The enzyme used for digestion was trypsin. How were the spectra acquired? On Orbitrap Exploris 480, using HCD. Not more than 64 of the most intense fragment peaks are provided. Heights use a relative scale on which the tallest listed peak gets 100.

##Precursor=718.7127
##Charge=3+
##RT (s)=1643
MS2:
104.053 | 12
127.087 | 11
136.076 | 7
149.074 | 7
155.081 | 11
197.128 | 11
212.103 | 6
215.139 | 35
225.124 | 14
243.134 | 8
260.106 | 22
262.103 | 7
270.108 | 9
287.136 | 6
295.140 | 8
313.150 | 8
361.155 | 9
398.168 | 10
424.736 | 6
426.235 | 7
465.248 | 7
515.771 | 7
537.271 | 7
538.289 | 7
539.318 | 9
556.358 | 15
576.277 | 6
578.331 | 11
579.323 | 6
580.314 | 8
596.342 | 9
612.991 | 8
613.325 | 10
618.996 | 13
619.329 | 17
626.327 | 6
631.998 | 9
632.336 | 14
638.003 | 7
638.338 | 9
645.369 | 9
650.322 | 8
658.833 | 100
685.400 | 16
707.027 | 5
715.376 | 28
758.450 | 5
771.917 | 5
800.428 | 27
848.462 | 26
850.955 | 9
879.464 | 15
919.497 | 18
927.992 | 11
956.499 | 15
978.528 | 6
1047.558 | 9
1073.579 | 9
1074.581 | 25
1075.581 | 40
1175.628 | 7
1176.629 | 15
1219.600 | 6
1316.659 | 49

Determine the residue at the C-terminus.
Residue: lysine (K).

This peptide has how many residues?
It contains 21 residues.

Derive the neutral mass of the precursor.
In daltons, 2153.116, from (m/z − 1.00728) × 3.

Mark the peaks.
658.83 [y12^2+], 1316.66 [y12], 215.14 [a2], 715.38 [y13^2+], 800.43 [y15^2+], 848.46 [y7], 919.50 [y8], 619.33 [y18^3+ M+1], 685.40 [y6], 956.50 [y19^2+], 879.46 [y17^2+], 556.36 [y5], 225.12 [b2-18], 619.00 [y18^3+], 927.99 [y18^2+], 155.08 [int(GP)], 127.09 [int(GP-28)], 197.13 [int(PV)], 398.17 [int(PGDQ)], 1047.56 [y9], 638.34 [y19^3+ M+1], 539.32 [int(PGTGLL)], 270.11 [int(PGD)], 850.96 [y16^2+], 313.15 [int(GPGT)], 243.13 [b2], 650.32 [y12-17^2+], 136.08 [immonium Y], 638.00 [y19^3+], 537.27 [b6-18], 515.77 [y9-17^2+], 426.24 [int(PGTGL)], 212.10 [int(GPG)], 1219.60 [y11], 424.74 [y7^2+], 771.92 [y14^2+]

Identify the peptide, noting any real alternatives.
ELGPGTGLLPGDQAYEGRPVK
Probability: 99%